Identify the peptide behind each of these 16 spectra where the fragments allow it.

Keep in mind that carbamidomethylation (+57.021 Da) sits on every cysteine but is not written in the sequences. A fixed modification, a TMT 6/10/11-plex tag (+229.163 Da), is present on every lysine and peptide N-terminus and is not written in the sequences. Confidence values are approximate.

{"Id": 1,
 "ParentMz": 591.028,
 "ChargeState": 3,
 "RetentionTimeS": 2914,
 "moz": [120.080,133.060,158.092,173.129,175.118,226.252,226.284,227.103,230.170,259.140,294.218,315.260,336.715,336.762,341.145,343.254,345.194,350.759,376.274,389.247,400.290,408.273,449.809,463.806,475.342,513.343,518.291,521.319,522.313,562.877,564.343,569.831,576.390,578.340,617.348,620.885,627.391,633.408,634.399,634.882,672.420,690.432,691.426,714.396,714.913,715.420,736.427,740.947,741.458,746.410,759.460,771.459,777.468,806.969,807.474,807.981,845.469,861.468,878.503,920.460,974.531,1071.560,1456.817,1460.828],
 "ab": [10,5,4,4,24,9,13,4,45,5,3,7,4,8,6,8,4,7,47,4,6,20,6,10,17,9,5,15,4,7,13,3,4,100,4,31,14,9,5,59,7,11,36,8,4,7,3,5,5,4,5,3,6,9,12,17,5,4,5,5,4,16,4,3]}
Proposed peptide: LKPEVVEELTR (99%)
Residues the ladder does not order: P3-E4, L9-T10
Assigned peaks:
158.092: y1-17
175.118: y1
230.170: intact tag
259.140: y2-17
315.260: a1
343.254: b1
350.759: b2^2
389.247: y3
463.806: b4^2
513.343: b5^2
518.291: y4
562.877: b6^2
627.391: b7^2
714.913: y10^2
715.420: y10^2 13C
746.410: y6
845.469: y7
1071.560: y9

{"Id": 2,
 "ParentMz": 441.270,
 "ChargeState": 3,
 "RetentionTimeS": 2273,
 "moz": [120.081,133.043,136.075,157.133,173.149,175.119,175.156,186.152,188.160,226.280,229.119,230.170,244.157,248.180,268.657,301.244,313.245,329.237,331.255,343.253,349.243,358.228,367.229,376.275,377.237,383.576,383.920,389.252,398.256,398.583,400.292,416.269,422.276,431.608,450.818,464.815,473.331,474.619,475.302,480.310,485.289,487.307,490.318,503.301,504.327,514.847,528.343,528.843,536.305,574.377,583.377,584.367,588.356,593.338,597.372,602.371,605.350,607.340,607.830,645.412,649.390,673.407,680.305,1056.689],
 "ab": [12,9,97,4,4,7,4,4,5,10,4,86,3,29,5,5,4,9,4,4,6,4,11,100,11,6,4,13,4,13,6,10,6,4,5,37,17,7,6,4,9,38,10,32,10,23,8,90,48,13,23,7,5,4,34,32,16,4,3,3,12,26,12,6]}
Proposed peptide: VSSVALCK (99%)
Residues the ladder does not order: none
Assigned peaks:
133.043: imm(C(cam))
230.170: intact tag
268.657: y2^2
301.244: a1
329.237: b1
376.275: y1
398.256: b2-18
416.269: b2
475.302: a3
485.289: b3-18
503.301: b3
536.305: y2
574.377: a4
602.371: b4
645.412: a5
649.390: y3
673.407: b5

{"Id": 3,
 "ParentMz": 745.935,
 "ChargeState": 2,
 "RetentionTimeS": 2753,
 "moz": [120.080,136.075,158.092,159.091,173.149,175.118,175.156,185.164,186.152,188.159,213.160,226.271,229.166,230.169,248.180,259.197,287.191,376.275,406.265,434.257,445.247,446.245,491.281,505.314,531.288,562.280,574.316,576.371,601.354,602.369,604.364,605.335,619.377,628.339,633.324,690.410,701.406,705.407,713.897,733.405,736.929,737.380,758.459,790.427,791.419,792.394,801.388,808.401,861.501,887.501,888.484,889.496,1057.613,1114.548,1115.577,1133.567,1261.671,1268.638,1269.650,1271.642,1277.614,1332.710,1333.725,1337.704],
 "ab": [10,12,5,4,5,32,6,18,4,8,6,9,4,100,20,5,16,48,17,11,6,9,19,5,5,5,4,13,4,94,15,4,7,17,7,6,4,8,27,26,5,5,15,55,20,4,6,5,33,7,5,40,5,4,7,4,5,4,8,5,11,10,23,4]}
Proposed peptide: GFGLEGVPEK (99%)
Residues the ladder does not order: none
Assigned peaks:
120.080: imm(F)
230.169: intact tag
259.197: a1
287.191: b1
376.275: y1
406.265: a2
434.257: b2
491.281: b3
505.314: y2
576.371: a4
602.369: y3
604.364: b4
705.407: a5
733.405: b5
736.929: prec-18^2
758.459: y5
790.427: b6
861.501: a7
887.501: y6
889.496: b7
1057.613: y8

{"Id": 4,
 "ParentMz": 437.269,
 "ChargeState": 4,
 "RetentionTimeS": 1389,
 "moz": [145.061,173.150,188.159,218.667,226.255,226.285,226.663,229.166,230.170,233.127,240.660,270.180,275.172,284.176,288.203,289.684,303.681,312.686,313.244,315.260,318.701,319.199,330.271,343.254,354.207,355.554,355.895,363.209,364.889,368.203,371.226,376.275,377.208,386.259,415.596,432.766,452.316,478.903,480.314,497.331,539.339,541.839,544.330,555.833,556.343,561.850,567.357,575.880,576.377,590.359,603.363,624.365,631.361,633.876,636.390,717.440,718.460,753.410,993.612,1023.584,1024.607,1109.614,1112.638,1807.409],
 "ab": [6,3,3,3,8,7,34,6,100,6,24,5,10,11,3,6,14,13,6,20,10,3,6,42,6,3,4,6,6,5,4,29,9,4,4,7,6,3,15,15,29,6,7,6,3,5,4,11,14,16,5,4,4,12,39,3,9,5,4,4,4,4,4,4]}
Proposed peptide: IHSGEKPYK (50%); else LHSGEKPYK (50%)
These differ only by I and L, which have the same mass.
Assigned peaks (best match):
145.061: internal SG
230.170: intact tag
240.660: b2^2
275.172: b3-18^2
284.176: b3^2
303.681: b4-18^2
312.686: b4^2
315.260: a1
318.701: y3^2
343.254: b1
368.203: b5-18^2
376.275: y1
377.208: b5^2
432.766: prec-18^4
452.316: a2
480.314: b2
497.331: y4^2
539.339: y2
544.330: internal GEK
555.833: b6^2
561.850: y5^2
590.359: y6^2
624.365: b4
631.361: internal SGEK
633.876: y7^2
636.390: y3
753.410: b5

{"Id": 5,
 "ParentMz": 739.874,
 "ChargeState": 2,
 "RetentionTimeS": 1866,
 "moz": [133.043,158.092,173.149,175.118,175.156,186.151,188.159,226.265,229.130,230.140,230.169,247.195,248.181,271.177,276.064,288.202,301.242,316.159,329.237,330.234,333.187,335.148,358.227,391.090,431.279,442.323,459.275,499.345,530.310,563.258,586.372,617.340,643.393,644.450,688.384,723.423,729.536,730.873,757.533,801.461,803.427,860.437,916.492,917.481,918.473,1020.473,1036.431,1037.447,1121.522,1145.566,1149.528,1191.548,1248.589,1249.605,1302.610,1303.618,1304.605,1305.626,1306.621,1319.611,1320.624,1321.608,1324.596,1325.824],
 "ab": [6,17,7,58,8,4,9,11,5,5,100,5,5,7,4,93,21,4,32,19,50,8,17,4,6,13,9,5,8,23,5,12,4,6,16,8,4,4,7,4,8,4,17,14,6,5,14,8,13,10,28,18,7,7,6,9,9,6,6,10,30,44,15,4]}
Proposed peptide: QTASALDCDLR (99%)
Residues the ladder does not order: C8-D9
Assigned peaks:
133.043: imm(C(cam))
158.092: y1-17
175.118: y1
230.169: intact tag
271.177: y2-17
288.202: y2
330.234: a1
358.227: b1
391.090: internal DCD
431.279: a2
459.275: b2
530.310: b3
563.258: y4
617.340: b4
688.384: b5
730.873: prec-18^2
801.461: b6
916.492: b7
1020.473: y9
1121.522: y10
1191.548: b9

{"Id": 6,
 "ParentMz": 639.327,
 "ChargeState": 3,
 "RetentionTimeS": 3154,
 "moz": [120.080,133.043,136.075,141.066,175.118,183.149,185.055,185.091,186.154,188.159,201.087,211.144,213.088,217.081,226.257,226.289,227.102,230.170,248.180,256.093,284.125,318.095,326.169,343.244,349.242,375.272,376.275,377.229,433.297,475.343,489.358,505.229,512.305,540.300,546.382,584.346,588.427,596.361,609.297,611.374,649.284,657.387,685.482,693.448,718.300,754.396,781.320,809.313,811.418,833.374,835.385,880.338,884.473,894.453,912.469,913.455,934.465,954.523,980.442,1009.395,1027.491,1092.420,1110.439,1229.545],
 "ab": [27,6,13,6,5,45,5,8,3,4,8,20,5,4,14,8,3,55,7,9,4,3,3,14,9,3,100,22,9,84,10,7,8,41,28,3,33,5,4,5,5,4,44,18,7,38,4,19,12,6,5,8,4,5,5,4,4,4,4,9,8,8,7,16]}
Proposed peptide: CDSGCAETLFGLK (99%)
Residues the ladder does not order: C1-D2, S3-G4
Assigned peaks:
120.080: imm(F)
133.043: imm(C(cam))
230.170: intact tag
376.275: y1
489.358: y2
505.229: b2
546.382: y3
649.284: b4
693.448: y4
781.320: a5
809.313: b5
880.338: b6
1009.395: b7
1092.420: b8-18
1110.439: b8

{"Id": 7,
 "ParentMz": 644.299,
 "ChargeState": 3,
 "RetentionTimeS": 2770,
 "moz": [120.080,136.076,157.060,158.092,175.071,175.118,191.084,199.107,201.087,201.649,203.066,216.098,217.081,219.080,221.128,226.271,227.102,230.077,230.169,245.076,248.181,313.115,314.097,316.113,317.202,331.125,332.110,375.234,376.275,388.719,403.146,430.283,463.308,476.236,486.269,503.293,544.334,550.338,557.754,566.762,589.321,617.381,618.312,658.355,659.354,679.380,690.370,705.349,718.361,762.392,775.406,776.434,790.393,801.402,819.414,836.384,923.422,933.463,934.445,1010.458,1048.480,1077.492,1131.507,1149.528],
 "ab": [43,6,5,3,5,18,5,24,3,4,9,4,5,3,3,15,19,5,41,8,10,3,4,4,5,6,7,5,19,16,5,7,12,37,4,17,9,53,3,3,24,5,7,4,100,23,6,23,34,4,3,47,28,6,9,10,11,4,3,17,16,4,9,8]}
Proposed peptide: SINDMMSSMSDQTVR (99%)
Residues the ladder does not order: T13-V14
Assigned peaks:
158.092: y1-17
175.118: y1
230.169: intact tag
313.115: internal SDQ-18
317.202: b1
331.125: internal SDQ
375.234: y3
430.283: b2
486.269: y4-17
503.293: y4
544.334: b3
618.312: y5
659.354: b4
705.349: y6
790.393: b5
836.384: y7
923.422: y8
1010.458: y9
1077.492: b8-18

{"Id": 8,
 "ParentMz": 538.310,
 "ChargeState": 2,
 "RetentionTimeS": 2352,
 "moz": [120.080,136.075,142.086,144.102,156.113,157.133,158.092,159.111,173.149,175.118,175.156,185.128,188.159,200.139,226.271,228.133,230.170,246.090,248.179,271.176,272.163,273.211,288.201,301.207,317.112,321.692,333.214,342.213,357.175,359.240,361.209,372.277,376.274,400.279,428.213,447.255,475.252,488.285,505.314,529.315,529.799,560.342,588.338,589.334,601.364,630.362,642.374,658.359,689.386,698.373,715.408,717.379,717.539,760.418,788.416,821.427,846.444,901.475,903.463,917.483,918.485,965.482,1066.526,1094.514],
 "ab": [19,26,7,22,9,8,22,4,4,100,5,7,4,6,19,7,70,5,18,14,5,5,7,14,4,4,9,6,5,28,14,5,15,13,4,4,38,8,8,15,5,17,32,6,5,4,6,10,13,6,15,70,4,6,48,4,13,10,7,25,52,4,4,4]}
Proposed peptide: MNIEALR (99%)
Residues the ladder does not order: none
Assigned peaks:
157.133: internal AL-28
158.092: y1-17
175.118: y1
185.128: internal AL
200.139: internal NI-28
228.133: internal NI
230.170: intact tag
271.176: y2-17
288.201: y2
333.214: a1
342.213: y3-17
357.175: internal NIE
359.240: y3
361.209: b1
428.213: internal NIEA
447.255: a2
475.252: b2
488.285: y4
529.799: prec-17^2
560.342: a3
588.338: b3
601.364: y5
689.386: a4
698.373: y6-17
715.408: y6
717.379: b4
760.418: a5
788.416: b5

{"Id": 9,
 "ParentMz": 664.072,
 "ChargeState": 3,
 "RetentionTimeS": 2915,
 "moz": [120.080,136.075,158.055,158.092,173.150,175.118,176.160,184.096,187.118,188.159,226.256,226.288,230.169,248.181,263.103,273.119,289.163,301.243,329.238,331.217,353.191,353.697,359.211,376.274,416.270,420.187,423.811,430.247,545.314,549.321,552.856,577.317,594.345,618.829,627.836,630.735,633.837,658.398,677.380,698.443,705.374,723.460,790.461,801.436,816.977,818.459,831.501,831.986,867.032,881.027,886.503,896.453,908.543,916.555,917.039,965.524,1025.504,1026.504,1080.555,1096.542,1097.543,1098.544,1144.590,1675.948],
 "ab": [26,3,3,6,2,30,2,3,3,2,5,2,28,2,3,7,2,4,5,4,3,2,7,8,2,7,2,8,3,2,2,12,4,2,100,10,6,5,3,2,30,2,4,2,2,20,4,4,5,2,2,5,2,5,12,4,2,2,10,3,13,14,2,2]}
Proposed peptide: VSEEIEDIIKK (90%)
Residues the ladder does not order: E4-I8, I9-K10
Assigned peaks:
230.169: intact tag
301.243: a1
329.238: b1
376.274: y1
416.270: b2
423.811: y3^2
545.314: b3
658.398: prec-17^3
1144.590: b8

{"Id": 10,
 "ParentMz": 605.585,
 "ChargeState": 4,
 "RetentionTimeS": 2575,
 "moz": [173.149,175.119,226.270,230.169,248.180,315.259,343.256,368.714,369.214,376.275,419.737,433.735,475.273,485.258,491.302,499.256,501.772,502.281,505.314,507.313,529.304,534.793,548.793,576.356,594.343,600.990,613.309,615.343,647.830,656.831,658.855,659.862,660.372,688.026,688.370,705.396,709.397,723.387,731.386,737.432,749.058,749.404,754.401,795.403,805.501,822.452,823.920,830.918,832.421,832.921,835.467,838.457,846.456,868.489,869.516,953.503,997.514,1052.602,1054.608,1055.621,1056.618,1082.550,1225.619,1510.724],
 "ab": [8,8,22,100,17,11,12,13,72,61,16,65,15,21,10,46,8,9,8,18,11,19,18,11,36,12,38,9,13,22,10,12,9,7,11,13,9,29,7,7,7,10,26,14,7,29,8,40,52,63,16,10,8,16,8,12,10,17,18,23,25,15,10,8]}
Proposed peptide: SSALREEVQSLREEAEK (90%)
Residues the ladder does not order: S1-A3, L4-E7, L11-R12
Assigned peaks:
230.169: intact tag
376.275: y1
475.273: b3
501.772: b7^2
505.314: y2
529.304: b12^3
576.356: y3
615.343: b9^2
658.855: b10^2
659.862: y9^2
688.370: y4-17
705.396: y4
709.397: y10^2

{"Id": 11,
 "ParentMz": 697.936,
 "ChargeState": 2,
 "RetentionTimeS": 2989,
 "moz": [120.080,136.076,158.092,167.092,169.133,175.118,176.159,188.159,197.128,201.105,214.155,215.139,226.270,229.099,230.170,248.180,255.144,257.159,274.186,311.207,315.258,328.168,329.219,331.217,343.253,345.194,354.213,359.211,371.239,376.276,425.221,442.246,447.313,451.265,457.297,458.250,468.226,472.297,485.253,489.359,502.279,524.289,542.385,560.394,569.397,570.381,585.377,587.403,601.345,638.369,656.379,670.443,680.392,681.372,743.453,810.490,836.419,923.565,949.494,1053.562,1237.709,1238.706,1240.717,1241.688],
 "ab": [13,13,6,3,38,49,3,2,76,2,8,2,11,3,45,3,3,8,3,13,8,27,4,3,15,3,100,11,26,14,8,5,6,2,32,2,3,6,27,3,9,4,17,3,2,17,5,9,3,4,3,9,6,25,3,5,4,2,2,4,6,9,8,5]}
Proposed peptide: ELLGTYIK (90%)
Residues the ladder does not order: G4-T5
Assigned peaks:
136.076: imm(Y)
230.170: intact tag
331.217: a1
359.211: b1
376.276: y1
472.297: b2
489.359: y2
585.377: b3
743.453: b5
810.490: y5
923.565: y6

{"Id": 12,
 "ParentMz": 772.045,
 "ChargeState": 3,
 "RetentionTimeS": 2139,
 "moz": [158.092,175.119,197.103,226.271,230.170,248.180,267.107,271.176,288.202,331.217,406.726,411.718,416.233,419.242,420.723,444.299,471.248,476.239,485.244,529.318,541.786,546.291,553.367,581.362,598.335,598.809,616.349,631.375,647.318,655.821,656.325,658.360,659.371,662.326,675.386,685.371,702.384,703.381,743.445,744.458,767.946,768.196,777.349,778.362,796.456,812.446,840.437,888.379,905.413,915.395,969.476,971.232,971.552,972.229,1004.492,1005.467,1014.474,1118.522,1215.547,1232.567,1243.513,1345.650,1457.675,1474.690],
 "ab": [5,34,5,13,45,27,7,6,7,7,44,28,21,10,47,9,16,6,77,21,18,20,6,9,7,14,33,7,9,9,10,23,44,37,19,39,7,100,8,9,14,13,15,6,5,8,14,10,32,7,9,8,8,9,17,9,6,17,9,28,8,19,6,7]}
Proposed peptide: GEISSHELNNVQDNEMLR (99%)
Residues the ladder does not order: N10-V11, N14-E15
Assigned peaks:
158.092: y1-17
175.119: y1
230.170: intact tag
267.107: internal HE
271.176: y2-17
288.202: y2
411.718: b6-18^2
416.233: b2
419.242: y3
420.723: b6^2
476.239: b7-18^2
485.244: b7^2
529.318: b3
541.786: b8^2
598.335: b4-18
598.809: b9^2
616.349: b4
647.318: b10-17^2
662.326: y5
675.386: a5
685.371: b5-18
703.381: b5
777.349: y6
812.446: a6
840.437: b6
888.379: y7-17
905.413: y7
969.476: b7
1014.474: y17^2
1118.522: y9
1215.547: y10-17
1232.567: y10
1345.650: y11
1457.675: y12-17
1474.690: y12

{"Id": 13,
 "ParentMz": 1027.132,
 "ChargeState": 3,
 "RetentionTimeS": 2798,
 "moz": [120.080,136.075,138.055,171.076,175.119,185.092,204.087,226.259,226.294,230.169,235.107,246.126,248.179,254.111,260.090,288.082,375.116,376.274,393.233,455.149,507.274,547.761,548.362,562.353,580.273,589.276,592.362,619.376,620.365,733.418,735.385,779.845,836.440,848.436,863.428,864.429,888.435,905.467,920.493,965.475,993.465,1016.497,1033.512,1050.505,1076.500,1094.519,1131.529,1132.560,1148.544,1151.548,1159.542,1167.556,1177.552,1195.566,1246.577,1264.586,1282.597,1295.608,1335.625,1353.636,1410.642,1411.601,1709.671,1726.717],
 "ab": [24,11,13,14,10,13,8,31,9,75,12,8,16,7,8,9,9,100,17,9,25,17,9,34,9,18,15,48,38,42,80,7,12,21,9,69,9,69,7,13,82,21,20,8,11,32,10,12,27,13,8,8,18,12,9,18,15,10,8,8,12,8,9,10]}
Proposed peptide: YNLDEETTSAGSGDDFDQGDNGWK (99%)
Residues the ladder does not order: S12-D15
Assigned peaks:
120.080: imm(F)
136.075: imm(Y)
230.169: intact tag
288.082: internal GDD
375.116: internal SGDD
376.274: y1
393.233: b1
507.274: b2
562.353: y2
592.362: a3
619.376: y3
620.365: b3
733.418: y4
735.385: b4
848.436: y5
864.429: b5
888.435: y6-17
905.467: y6
965.475: a6
993.465: b6
1016.497: y7-17
1033.512: y7
1076.500: b7-18
1094.519: b7
1131.529: y8-17
1148.544: y8
1177.552: b8-18
1195.566: b8
1264.586: b9-18
1282.597: b9
1295.608: y9
1335.625: b10-18
1353.636: b10
1410.642: b11

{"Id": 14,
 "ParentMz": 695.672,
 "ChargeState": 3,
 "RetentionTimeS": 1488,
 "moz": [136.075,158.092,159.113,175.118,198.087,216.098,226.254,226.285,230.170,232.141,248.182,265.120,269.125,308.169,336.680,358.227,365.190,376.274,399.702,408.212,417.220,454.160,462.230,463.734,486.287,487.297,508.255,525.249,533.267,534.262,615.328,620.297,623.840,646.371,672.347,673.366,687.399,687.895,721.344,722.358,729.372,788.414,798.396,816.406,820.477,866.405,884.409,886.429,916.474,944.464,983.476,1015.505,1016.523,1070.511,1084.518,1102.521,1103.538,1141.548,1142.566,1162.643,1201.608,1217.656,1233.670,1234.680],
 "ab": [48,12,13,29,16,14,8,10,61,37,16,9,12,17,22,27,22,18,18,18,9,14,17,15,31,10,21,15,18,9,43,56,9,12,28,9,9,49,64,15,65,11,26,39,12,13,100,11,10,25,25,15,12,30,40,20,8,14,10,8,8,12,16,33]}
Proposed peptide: QQEGGSQASVYTSATEGR (99%)
Residues the ladder does not order: T15-E16
Assigned peaks:
136.075: imm(Y)
158.092: y1-17
175.118: y1
198.087: internal SQ-18
216.098: internal SQ
230.170: intact tag
232.141: y2
265.120: internal YT
358.227: b1
462.230: y4
486.287: b2
533.267: y5
615.328: b3
620.297: y6
672.347: b4
721.344: y7
729.372: b5
788.414: a6
798.396: b6-18
816.406: b6
866.405: y8-18
884.409: y8
944.464: b7
983.476: y9
1015.505: b8
1070.511: y10
1084.518: b9-18
1102.521: b9
1141.548: y11
1201.608: b10

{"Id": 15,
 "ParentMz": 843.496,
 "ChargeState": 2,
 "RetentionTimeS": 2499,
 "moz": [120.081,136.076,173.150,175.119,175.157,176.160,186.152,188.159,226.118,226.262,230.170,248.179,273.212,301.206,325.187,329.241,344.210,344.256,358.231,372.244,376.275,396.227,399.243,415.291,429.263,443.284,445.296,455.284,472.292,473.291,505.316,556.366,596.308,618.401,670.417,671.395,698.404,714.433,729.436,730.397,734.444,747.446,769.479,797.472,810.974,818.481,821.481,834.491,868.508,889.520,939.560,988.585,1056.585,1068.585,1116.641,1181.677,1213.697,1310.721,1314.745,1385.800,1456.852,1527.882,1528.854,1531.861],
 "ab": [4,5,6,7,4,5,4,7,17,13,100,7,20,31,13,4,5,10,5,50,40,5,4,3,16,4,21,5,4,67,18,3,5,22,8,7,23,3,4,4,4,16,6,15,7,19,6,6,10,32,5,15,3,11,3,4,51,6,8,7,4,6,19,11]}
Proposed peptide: AATPQVAAELEK (99%)
Residues the ladder does not order: none
Assigned peaks:
226.118: internal PQ
230.170: intact tag
273.212: a1
301.206: b1
325.187: internal PQV
372.244: b2
376.275: y1
445.296: a3
455.284: b3-18
473.291: b3
505.316: y2
618.401: y3
698.404: b5
729.436: y4-18
747.446: y4
769.479: a6
797.472: b6
818.481: y5
834.491: prec-18^2
868.508: b7
889.520: y6
988.585: y7
1068.585: b9
1116.641: y8
1181.677: b10
1213.697: y9
1310.721: b11
1314.745: y10

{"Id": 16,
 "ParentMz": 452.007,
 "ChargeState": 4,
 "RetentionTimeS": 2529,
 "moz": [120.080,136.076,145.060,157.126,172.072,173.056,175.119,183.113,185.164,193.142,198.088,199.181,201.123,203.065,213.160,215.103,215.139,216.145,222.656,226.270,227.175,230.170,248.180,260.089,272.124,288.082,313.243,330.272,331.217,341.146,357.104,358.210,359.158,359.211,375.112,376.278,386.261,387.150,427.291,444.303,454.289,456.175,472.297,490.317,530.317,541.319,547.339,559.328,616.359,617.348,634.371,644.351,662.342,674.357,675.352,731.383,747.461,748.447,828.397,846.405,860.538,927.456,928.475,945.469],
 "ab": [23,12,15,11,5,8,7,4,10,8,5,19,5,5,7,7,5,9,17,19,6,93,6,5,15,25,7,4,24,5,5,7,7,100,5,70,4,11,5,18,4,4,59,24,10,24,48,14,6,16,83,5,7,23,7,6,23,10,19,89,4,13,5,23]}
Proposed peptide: EISDGDVIISGNK (99%)
Residues the ladder does not order: none
Assigned peaks:
145.060: internal SG
172.072: internal GN
173.056: internal DG
183.113: internal IS-18
185.164: internal VI-28
199.181: internal II-28
201.123: internal IS
203.065: internal SD
213.160: internal VI
215.103: internal DV
227.175: internal II
230.170: intact tag
260.089: internal SDG
272.124: internal GDV
288.082: internal DGD
331.217: a1
359.211: b1
375.112: internal SDGD
376.278: y1
387.150: internal DGDV
444.303: a2
454.289: b2-18
472.297: b2
490.317: y2
530.317: y3-17
541.319: b3-18
547.339: y3
559.328: b3
616.359: y4-18
617.348: y4-17
634.371: y4
674.357: b4
731.383: b5
747.461: y5
828.397: b6-18
846.405: b6
860.538: y6
927.456: b7-18
945.469: b7

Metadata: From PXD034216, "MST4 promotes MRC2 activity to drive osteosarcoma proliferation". The biological material was derived from Homo sapiens. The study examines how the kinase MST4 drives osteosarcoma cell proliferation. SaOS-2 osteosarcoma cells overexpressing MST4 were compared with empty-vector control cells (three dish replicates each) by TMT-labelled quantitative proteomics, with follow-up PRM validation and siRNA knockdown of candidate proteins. The sample: strain: SaOS-2; material: osteosarcoma cells; tmt mix: MST4 overexpression and empty vector control, three replicates each. The protein sample was treated with trypsin for digestion. Instrument: Orbitrap Fusion (fragmentation by HCD).